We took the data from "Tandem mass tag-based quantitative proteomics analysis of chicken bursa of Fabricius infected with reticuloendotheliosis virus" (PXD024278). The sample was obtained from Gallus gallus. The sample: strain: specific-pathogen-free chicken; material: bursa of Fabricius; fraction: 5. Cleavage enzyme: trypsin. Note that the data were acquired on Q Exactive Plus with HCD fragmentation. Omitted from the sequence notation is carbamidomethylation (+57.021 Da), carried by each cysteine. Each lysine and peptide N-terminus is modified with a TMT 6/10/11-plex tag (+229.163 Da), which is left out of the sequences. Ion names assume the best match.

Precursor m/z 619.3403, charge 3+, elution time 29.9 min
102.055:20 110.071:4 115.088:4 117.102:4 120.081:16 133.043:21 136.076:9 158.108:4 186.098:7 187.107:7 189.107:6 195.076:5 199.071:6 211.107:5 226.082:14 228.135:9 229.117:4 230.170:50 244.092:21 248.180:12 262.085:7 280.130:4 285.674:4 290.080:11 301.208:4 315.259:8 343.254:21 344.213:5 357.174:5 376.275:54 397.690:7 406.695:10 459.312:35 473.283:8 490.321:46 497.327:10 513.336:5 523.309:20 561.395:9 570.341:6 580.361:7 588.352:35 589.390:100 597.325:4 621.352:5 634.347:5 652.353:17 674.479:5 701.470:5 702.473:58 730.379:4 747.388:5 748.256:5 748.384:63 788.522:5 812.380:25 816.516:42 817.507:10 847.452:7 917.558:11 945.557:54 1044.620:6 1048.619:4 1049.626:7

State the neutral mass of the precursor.
1854.999 Da, from (m/z − 1.00728) × 3.

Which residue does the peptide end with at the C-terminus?
Lysine, symbol K.

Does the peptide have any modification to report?
Yes, this peptide has oxidation on M10.

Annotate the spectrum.
102.06 is E immonium | 120.08 is F immonium | 133.04 is C(cam) immonium | 211.11 is int. EV-H2O | 226.08 is int. NE-H2O | 228.14 is int. IN | 229.12 is int. EV | 230.17 is whole tag | 244.09 is int. NE | 262.09 is int. CE-CO | 290.08 is int. CE | 315.26 is a1+ | 343.25 is b1+ | 357.17 is int. INE | 376.28 is y1+ | 397.69 is y4-H2O++ | 406.70 is y4++ | 459.31 is y2-CH4SO+ | 490.32 is b2+ | 523.31 is y2+ | 561.40 is a3+ | 588.35 is y3-CH4SO+ | 589.39 is b3+ | 634.35 is y3-H2O+ | 652.35 is y3+ | 674.48 is a4+ | 702.47 is b4+ | 748.38 is y4-CH4SO+ | 788.52 is a5+ | 812.38 is y4+ | 816.52 is b5+ | 847.45 is y5-CH4SO+ | 917.56 is a6+ | 945.56 is b6+ | 1044.62 is b7+

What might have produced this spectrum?
LFVINEVCEM[Oxidation]K
Confidence: 99%
Lower-ranked matches: none close

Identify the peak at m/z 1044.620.
That peak, m/z 1044.620, is b7+: the first 7 residues (LFVINEV), charge 1+.

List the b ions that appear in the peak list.
b1, b2, b3, b4, b5, b6 and b7.

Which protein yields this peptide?
Ribosome biogenesis protein BRX1 homolog (RCJMB04_4k20, Q5ZLV9), residues 98 to 108 (shared; other genes: 1).